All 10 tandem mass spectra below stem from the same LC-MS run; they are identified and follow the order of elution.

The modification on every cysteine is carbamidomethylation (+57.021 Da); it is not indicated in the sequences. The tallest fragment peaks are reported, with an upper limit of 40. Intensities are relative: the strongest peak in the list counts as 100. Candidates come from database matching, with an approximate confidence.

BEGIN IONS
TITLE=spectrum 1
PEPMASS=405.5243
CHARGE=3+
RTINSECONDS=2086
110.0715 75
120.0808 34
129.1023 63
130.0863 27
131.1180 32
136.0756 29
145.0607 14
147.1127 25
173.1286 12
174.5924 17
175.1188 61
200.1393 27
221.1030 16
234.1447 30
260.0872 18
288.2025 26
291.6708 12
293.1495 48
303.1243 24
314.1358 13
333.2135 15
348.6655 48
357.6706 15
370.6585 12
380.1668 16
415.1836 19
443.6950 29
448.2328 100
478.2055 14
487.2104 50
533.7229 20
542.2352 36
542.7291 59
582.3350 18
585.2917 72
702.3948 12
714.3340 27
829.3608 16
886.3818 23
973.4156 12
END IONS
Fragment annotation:
- 175.12: y1
- 288.20: y2
- 448.23: y3
- 585.29: y4
- 293.15: y4^2
- 714.33: y5
- 357.67: y5^2
- 829.36: y6
- 415.18: y6^2
- 886.38: y7
- 443.70: y7^2
- 973.42: y8
- 487.21: y8^2
- 348.67: y5-H2O^2
- 478.21: y8-H2O^2
- 542.24: y9-H2O^2
- 542.73: y9-NH3^2
- 145.06: int(SG)
- 260.09: int(SGD)
- 110.07: imm H
Best hit: IQSGDEHCLR 0.99

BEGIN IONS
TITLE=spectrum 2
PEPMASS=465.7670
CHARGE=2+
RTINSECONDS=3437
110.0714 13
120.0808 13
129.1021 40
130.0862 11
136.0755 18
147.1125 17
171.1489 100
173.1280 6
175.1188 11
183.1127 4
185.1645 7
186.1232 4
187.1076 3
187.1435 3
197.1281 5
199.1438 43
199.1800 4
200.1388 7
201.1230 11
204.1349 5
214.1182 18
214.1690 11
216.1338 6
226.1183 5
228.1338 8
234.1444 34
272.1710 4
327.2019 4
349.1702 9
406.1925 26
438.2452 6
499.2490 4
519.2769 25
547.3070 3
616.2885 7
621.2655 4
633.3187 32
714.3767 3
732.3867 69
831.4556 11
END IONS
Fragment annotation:
- 147.11: y1
- 234.14: y2
- 349.17: y3
- 406.19: y4
- 519.28: y5
- 633.32: y6
- 732.39: y7
- 831.46: y8
- 199.14: b2
- 129.10: y1-H2O
- 130.09: y1-NH3
- 216.13: y2-H2O
- 616.29: y6-NH3
- 714.38: y7-H2O
- 171.15: a2
- 186.12: int(VN-CO)
- 200.14: int(NI-CO)
- 214.12: int(VN)
- 228.13: int(NI)
- 327.20: int(VNI)
Best hit: VVVNIGDSK 0.99

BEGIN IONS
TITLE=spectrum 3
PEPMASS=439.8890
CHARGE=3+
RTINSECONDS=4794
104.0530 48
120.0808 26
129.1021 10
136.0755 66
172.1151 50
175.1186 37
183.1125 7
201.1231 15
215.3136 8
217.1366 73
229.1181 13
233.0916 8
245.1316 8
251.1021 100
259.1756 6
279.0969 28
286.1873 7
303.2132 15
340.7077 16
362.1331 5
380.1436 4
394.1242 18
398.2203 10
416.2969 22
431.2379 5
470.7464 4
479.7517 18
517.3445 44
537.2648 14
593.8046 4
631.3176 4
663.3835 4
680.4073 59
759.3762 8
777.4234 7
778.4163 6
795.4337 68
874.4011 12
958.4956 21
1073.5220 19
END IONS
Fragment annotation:
- 175.12: y1
- 303.21: y2
- 416.30: y3
- 517.34: y4
- 259.18: y4^2
- 680.41: y5
- 340.71: y5^2
- 795.43: y6
- 398.22: y6^2
- 958.50: y7
- 479.75: y7^2
- 1073.52: y8
- 537.26: y8^2
- 593.80: y9^2
- 245.13: b2
- 286.19: y2-NH3
- 663.38: y5-NH3
- 777.42: y6-H2O
- 470.75: y7-H2O^2
- 217.14: a2
- 201.12: int(LD-CO)
- 229.12: int(LD)
- 251.10: int(DY-CO)
- 279.10: int(DY)
- 362.13: int(DYT-H2O)
- 380.14: int(DYT)
- 394.12: int(DYD)
- 104.05: imm M
- 136.08: imm Y
Best hit: MLDYDYTIKR 0.99
Further peaks fit a co-eluting peptide: FGGAIDGAAEHFK [z=3] - y3 431.24, y5 631.32, y7 759.38, y8 874.40

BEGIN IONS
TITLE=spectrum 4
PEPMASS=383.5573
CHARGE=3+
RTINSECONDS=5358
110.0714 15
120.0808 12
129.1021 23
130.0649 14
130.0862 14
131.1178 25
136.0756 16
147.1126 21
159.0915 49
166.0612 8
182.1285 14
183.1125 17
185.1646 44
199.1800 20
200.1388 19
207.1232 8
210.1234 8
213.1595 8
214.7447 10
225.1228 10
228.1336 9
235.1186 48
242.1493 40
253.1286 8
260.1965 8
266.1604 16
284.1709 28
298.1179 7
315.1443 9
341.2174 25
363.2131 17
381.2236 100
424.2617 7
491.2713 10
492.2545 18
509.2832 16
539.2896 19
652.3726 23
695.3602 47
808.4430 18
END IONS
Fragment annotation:
- 147.11: y1
- 284.17: y2
- 381.22: y3
- 509.28: y4
- 695.36: y5
- 808.44: y6
- 242.15: b2
- 341.22: b3
- 129.10: y1-H2O
- 130.09: y1-NH3
- 266.16: y2-H2O
- 363.21: y3-H2O
- 491.27: y4-H2O
- 492.25: y4-NH3
- 225.12: b2-NH3
- 185.16: int(VI-CO)
- 200.14: int(QV-CO)
- 207.12: int(PH-CO)
- 213.16: int(VI)
- 228.13: int(QV)
- 235.12: int(PH)
- 315.14: int(WQ)
- 110.07: imm H
- 159.09: imm W
Best hit: LQVIWQPHK 0.99

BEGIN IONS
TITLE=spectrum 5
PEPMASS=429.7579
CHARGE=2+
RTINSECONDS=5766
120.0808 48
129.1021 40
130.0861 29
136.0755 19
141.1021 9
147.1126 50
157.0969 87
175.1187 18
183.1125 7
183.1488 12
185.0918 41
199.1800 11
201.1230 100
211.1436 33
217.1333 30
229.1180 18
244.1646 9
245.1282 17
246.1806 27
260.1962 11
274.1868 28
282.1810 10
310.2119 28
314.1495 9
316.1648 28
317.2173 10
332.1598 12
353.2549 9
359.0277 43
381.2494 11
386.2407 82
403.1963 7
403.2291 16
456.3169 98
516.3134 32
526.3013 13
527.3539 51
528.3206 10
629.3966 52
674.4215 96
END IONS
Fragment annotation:
- 147.11: y1
- 246.18: y2
- 456.32: y4
- 527.35: y5
- 674.42: y6
- 386.24: y7^2
- 185.09: b2
- 332.16: b3
- 403.20: b4
- 129.10: y1-H2O
- 130.09: y1-NH3
- 314.15: b3-H2O
- 157.10: a2
- 183.15: int(PI-CO)
- 211.14: int(PI)
- 217.13: int(PF-CO)
- 245.13: int(PF)
- 282.18: int(API)
- 310.21: int(PIV)
- 316.16: int(PFA)
- 381.25: int(APIV)
- 526.30: int(PFAPI)
- 120.08: imm F
Best hit: SPFAPIVK 0.99

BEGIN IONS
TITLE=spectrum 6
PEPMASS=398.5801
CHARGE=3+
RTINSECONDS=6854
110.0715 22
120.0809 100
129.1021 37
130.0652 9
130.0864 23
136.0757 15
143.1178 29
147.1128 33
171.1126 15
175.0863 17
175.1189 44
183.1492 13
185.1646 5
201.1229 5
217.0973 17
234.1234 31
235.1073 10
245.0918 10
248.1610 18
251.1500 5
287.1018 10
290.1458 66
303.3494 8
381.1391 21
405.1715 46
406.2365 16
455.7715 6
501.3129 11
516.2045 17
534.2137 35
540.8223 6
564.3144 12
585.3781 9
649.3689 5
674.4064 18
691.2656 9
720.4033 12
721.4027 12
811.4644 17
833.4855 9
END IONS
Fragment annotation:
- 147.11: y1
- 248.16: y2
- 674.41: y6
- 811.46: y7
- 406.24: y7^2
- 455.77: y8^2
- 540.82: y10^2
- 171.11: b2
- 833.49: b8
- 129.10: y1-H2O
- 130.09: y1-NH3
- 143.12: a2
- 110.07: imm H
Best hit: IGLVHLEAITK 0.99

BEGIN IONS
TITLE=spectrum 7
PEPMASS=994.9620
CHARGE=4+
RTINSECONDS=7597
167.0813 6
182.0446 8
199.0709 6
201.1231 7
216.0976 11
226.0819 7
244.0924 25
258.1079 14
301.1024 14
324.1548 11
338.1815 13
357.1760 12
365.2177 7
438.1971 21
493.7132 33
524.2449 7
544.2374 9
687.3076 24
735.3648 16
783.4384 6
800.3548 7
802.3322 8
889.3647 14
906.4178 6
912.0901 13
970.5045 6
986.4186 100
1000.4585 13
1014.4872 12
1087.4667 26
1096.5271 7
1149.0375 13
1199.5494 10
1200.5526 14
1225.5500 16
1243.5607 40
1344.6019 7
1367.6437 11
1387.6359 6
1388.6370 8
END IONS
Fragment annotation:
- 338.18: y2
- 524.24: y4
- 687.31: y5
- 802.33: y6
- 889.36: y7
- 986.42: y8
- 493.71: y8^2
- 1087.47: y9
- 544.24: y9^2
- 1200.55: y10
- 1344.60: y12
- 1000.46: y17^2
- 1149.04: y20^2
- 1367.64: y24^2
- 912.09: y24^3
- 244.09: b2
- 357.18: b3
- 1096.53: b10
- 1243.56: b11
- 226.08: b2-H2O
- 1225.55: b11-H2O
- 216.10: a2
- 201.12: int(SL)
- 324.15: int(PPE)
- 438.20: int(PPEN)
Best hit: NELGIEHTTTM(ox)PPENPSLPKEDWGSLTPSDYGEYR 0.90

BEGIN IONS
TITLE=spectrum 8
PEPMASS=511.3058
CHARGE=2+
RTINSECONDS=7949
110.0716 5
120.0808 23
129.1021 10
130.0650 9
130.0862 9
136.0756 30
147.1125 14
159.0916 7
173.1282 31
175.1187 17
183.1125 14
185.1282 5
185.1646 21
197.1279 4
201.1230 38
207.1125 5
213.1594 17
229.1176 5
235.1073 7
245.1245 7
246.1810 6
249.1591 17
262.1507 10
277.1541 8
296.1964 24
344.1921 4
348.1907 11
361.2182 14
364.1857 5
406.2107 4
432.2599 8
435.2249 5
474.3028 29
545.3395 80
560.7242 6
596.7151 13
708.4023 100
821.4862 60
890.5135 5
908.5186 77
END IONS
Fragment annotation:
- 175.12: y1
- 262.15: y2
- 361.22: y3
- 474.30: y4
- 545.34: y5
- 708.40: y6
- 821.49: y7
- 908.52: y8
- 201.12: b2
- 245.12: y2-NH3
- 344.19: y3-NH3
- 890.51: y8-H2O
- 183.11: b2-H2O
- 296.20: b3-H2O
- 173.13: a2
- 185.13: int(AL)
- 185.16: int(LV-CO)
- 207.11: int(YA-CO)
- 213.16: int(LV)
- 235.11: int(YA)
- 249.16: int(LY-CO)
- 277.15: int(LY)
- 348.19: int(LYA)
- 364.19: int(SLY)
- 435.22: int(SLYA)
- 136.08: imm Y
Best hit: ISLYALVSR 0.99

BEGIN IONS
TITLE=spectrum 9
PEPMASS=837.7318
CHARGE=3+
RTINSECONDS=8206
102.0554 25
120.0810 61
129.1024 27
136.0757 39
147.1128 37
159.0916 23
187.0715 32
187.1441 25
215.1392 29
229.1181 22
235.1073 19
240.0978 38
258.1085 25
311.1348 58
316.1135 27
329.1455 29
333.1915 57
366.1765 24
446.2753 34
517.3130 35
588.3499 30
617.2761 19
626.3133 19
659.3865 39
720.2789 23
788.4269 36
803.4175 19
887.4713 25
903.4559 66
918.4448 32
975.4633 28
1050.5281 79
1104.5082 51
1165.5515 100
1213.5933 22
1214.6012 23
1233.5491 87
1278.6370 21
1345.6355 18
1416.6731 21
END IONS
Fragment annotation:
- 147.11: y1
- 333.19: y2
- 446.28: y3
- 517.31: y4
- 588.35: y5
- 659.39: y6
- 788.43: y7
- 903.46: y8
- 1050.53: y9
- 1165.55: y10
- 1278.64: y11
- 803.42: b7
- 918.44: b8
- 975.46: b9
- 1104.51: b10
- 1233.55: b11
- 617.28: b11^2
- 129.10: y1-H2O
- 187.07: int(GE)
- 229.12: int(ID)
- 316.11: int(GEE)
- 102.06: imm E
- 120.08: imm F
- 159.09: imm W
Best hit: IPHVNNQDGEEIDFDEAAALWK 0.99

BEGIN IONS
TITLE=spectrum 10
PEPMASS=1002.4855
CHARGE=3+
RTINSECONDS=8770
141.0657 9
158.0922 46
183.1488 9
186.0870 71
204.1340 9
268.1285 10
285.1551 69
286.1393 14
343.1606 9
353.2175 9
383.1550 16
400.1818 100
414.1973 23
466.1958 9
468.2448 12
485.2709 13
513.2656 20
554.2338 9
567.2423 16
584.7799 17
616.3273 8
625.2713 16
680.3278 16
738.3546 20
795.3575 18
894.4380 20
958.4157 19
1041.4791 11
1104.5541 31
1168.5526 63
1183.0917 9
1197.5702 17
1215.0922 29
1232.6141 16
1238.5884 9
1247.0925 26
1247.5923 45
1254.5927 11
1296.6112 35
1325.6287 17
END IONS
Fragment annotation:
- 204.13: y2
- 466.20: y4
- 567.24: y5
- 680.33: y6
- 795.36: y7
- 958.42: y8
- 1168.55: y10
- 584.78: y10^2
- 1296.61: y12
- 1247.09: y24^2
- 186.09: b2
- 285.16: b3
- 400.18: b4
- 513.27: b5
- 616.33: y6-CH4SO
- 1104.55: y10-CH4SO
- 1215.09: y24-CH4SO^2
- 1238.59: y24-NH3^2
- 268.13: b3-NH3
- 383.16: b4-NH3
- 1232.61: b12-H2O
- 158.09: a2
- 485.27: a5
- 286.14: int(AVD)
- 554.23: int(PGFDH)
- 625.27: int(PGFDHA)
- 1247.59: y24^2+i
Best hit: NAVDIPGFDHALGVM(ox)GVGAPLYDLTM(ox)DGK 0.90

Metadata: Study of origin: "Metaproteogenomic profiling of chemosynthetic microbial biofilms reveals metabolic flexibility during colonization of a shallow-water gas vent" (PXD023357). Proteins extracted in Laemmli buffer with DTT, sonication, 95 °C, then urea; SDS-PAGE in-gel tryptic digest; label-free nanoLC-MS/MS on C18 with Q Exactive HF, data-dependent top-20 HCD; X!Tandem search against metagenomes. Recorded for this sample: organism: microbial mat metagenome (Epsilon- and Gammaproteobacteria); material: filamentous microbial biofilm; setting: shallow-water marine gas vent, about 3 m depth; extract: total protein, Laemmli buffer and urea, in-gel trypsin digest; method: label-free nanoLC-MS/MS, C18, Q Exactive HF, data-dependent acquisition. Digested with trypsin.